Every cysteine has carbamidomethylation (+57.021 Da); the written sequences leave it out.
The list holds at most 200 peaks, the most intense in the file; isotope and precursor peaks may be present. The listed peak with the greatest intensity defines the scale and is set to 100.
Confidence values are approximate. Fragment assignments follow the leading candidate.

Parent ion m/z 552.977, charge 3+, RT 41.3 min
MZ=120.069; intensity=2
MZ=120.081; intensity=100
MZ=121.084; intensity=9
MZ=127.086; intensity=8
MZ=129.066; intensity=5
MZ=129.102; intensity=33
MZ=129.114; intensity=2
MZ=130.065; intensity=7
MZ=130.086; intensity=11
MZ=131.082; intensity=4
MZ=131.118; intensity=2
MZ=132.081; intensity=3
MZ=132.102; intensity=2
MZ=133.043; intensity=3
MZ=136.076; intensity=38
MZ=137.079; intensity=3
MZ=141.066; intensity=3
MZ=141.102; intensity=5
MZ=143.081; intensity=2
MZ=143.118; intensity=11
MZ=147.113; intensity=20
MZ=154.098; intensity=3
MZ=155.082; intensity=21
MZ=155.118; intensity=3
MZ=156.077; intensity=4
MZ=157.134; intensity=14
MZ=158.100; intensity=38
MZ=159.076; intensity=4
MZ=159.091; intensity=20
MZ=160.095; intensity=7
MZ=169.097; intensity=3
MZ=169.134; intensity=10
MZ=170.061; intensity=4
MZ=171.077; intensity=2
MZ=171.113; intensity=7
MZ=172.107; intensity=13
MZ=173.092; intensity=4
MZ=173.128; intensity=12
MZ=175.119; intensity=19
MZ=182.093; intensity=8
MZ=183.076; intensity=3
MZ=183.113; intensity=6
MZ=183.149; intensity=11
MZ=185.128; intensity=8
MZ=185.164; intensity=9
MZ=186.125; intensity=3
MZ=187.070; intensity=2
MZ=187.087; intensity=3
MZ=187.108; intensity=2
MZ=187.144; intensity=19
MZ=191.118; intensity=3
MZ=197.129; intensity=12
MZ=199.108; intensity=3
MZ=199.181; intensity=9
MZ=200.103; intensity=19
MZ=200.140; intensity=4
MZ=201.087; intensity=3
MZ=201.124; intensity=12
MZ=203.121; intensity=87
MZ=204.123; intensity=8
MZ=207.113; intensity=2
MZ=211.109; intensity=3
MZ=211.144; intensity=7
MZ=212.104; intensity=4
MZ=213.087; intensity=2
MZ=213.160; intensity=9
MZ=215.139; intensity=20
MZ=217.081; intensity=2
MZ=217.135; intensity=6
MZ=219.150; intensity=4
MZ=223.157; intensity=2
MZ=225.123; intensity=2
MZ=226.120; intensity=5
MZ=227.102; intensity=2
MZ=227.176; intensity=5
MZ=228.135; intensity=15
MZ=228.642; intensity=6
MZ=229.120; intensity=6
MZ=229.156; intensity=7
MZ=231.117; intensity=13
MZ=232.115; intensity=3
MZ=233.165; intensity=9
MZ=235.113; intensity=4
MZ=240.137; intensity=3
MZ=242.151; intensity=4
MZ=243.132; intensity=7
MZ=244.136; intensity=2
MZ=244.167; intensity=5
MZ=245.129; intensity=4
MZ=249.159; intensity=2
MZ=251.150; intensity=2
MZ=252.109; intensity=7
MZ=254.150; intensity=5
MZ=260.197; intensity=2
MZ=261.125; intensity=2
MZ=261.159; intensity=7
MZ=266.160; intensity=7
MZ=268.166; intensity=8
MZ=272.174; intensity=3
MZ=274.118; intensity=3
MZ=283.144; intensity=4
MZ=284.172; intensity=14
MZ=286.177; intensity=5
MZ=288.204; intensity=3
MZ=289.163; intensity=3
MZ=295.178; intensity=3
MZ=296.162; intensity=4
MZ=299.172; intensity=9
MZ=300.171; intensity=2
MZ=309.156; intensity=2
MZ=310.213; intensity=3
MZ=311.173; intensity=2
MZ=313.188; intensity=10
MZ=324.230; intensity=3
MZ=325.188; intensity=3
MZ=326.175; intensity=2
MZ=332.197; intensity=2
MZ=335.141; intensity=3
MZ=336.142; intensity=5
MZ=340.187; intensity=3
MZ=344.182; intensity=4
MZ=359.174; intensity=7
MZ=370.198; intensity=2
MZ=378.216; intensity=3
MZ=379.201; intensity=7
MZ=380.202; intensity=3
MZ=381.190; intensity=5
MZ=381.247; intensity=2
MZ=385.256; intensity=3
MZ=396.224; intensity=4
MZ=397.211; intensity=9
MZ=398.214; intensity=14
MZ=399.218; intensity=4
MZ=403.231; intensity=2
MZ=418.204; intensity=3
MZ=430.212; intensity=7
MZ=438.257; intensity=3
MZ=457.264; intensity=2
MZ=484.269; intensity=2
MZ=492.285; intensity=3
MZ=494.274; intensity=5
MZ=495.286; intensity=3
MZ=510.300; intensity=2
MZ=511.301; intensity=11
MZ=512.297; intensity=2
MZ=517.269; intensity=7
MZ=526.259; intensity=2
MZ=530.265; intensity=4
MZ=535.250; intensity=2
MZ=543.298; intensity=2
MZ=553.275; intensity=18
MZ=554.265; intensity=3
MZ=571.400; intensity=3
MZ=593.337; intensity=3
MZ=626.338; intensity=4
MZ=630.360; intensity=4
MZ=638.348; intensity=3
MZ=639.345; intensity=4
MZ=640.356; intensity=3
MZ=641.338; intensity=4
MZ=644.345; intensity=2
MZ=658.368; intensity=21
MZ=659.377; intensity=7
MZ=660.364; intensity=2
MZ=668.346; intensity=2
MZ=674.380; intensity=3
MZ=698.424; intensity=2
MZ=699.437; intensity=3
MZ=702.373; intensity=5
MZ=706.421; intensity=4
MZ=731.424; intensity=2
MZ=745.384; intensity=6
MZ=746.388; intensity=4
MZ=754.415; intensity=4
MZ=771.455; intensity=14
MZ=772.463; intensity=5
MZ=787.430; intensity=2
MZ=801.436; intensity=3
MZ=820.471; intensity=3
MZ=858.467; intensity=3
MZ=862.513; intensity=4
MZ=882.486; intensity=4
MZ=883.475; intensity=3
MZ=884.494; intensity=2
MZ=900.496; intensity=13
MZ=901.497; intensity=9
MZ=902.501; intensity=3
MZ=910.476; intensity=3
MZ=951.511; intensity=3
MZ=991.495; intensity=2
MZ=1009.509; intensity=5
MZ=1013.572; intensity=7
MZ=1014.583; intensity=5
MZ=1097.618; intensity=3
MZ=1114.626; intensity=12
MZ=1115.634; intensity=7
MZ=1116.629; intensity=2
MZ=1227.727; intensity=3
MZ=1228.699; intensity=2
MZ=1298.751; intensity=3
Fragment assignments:
ion	m/z
y1 +K	147.113
y2 +H	284.172
y3 +N	398.214
y4 +L	511.301
y5 +F	658.368
y6 +I	771.455
y7 +E	900.496
y8 +L	1013.572
y9 +T	1114.626
y11 +AI	1298.751
b2 +MV	231.117
b3 +Q	359.174
b4 +A	430.212
b5 +I	543.298
b6 +T	644.345
y1-H2O	129.102
y1-NH3	130.086
y2-H2O	266.160
y3-H2O	380.202
y3-NH3	381.190
y4-NH3	494.274
y5-NH3	641.338
y7-H2O	882.486
y7-NH3	883.475
b6-H2O	626.338
a2	203.121
int. AIT-H2O	268.166
int. AIT	286.177
int. VQA	299.172
int. QAI	313.188
int. TLE	344.182
int. ITLE	457.264
imm. F	120.081
imm. F isotope	121.084
a2 isotope	204.123
y3 isotope	399.218
y5 isotope	659.377
y6 isotope	772.463
y7 isotope	901.497
y7 2nd isotope	902.501
y8 isotope	1014.583
y9 isotope	1115.634
y9 2nd isotope	1116.629
What it could be:
1. MVQAITLEIFLNHK: firm
Modifications: none
Molecular formula: C76H125N19O20S
From protein: Vitellogenin-1 (VTG1, P87498)
Taxon: Gallus gallus
Precursor neutral mass: 1655.909 Da
Residues the ladder does not order: M1-V2

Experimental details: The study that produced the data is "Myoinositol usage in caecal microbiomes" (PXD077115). The sample was taken from Gallus gallus. Culture cell pellets washed in PBS, lysed in SDS buffer, SDS-PAGE with in-gel trypsin digestion, C18 stage-tip cleanup; label-free LC-MS/MS on Orbitrap; protein-SIP analysis with Sipros4. Sample conditions: material: enrichment culture cell pellet from caecal digesta; treatment: 13C-labelled myo-inositol, 1 mM; dose: 1 mM; time: 8 hour incubation; medium: anaerobic minimal medium, 39 °C. Enzyme: trypsin. MS/MS on Q Exactive HF, fragmentation by HCD.